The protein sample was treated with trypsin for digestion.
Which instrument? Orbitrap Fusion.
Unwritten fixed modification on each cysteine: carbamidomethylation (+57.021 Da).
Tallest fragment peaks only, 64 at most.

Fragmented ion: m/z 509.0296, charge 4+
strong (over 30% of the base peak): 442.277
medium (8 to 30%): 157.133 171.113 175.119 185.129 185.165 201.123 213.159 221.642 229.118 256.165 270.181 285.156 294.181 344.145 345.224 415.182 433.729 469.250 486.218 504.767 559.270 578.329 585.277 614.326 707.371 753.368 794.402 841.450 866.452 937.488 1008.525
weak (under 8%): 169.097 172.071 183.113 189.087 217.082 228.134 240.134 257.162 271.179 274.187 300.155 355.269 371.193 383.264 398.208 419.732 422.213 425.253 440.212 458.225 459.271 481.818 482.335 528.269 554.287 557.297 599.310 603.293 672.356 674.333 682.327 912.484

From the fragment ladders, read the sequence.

In neutral form, the 4+ precursor at m/z 509.0296 has a mass of 2032.089 Da.

y series from the C-terminal end, starting value H2O + H+ (19.018):
y1 175.119: +156.101 = R
y2 274.187: +99.068 = V
y3 345.224: +71.037 = A
y4 442.277: +97.053 = P
y6 614.326: +172.049 = a gap that could be D + G
y? 841.450: +227.124 = a gap that could be A + R, or L/I + N, or Q + V
y? 912.484: +71.034 = A
Subtract the last y ion from the whole peptide (MH+): 1120.61 = a stretch that the mass alone does not identify

Take a proton (1.007) as the start and read the b series from the N-terminus:
b? 285.156: +284.149 = a gap that could be Q + R
b? 422.213: +137.057 = H
b? 585.277: +163.064 = Y
b? 682.327: +97.050 = P
b? 753.368: +71.041 = A
b? 866.452: +113.084 = L/I
b? 937.488: +71.036 = A
b? 1008.525: +71.037 = A

Across the two ladders, b 1008.525 to the complement of y 912.484: 113.09 = L/I

These steps get as far as <gap 284.149>HYPALAALA<gap 227.124><gap 172.049>PAVR, leaving the gaps open. L stands for leucine or isoleucine, which have the same mass.

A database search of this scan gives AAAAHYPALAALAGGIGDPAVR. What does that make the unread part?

AAAA weighs 284.148, for the gap of 284.149.
GGI weighs 227.127, for the gap of 227.124.
GD weighs 172.048, for the gap of 172.049.
Total: 2032.085 Da calculated, 2032.089 Da from the precursor.

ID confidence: very high
Fragment annotation: {"int(AL-CO)": 157.133, "int(PA)": 169.097, "int(GI)": 171.113, "y(1)": 175.119, "int(AL)": 185.129, "y(4)++": 221.642, "int(GGI)": 228.134, "int(ALA)": 256.165, "y(2)-NH3": 257.162, "y(2)": 274.187, "b(4)": 285.156, "y(3)": 345.224, "b(5)": 422.213, "y(4)-NH3": 425.253, "b(9)++": 433.729, "y(4)": 442.277, "b(10)++": 469.250, "b(11)++": 504.767, "b(6)": 585.277, "y(6)": 614.326, "b(7)": 682.327, "b(8)": 753.368, "y(9)": 841.450, "b(9)": 866.452, "y(10)": 912.484, "b(10)": 937.488, "b(11)": 1008.525}
Further peaks fit a co-eluting peptide: LDDIAAMSEGNLFK/3 at m/z 508.59, with b(2) 229.118, y(2) 294.181, b(3) 344.145, b(5) 528.269, y(5) 578.329, y(6) 707.371, y(7) 794.402